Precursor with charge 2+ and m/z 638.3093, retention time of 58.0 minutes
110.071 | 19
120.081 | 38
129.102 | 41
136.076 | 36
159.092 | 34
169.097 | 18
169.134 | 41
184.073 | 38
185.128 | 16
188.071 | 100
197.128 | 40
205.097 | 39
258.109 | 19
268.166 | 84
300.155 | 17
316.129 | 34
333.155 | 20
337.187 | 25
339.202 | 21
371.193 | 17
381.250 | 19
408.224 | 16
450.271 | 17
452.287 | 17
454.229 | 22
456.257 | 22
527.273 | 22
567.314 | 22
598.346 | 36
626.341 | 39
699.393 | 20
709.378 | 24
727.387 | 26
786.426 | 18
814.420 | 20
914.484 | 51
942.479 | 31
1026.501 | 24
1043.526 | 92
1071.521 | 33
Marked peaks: imm(W) (159.092); y1 (205.097); y2-H2O (316.129); b4 (527.273); a5 (598.346); b5 (626.341); a6 (699.393); b6-H2O (709.378); b6 (727.387); a7 (786.426); b7 (814.420); a8 (914.484); b8 (942.479); a9 (1043.526); b9 (1071.521)
Rank 1: RWPSVTSQEW [almost certain]
Precursor mass error: -0.3 ppm
Intensity explained: 41%
Backbone bonds with an ion: 6 of 9
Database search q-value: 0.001
Source protein: Epithelial sodium channel subunit alpha (SCNN1A, P37088)
Protein positions: 492-501
Order not fixed by the main ion series: R1-S4

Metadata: Source species: Homo sapiens. Recorded for this sample: material: lung tumor tissue; clinical group: non-small cell lung carcinoma; extract: MHC class I immunoprecipitation (W6/32), eluted peptides. The workflow contained no protease digestion step. Analysis was carried out on orbitrap.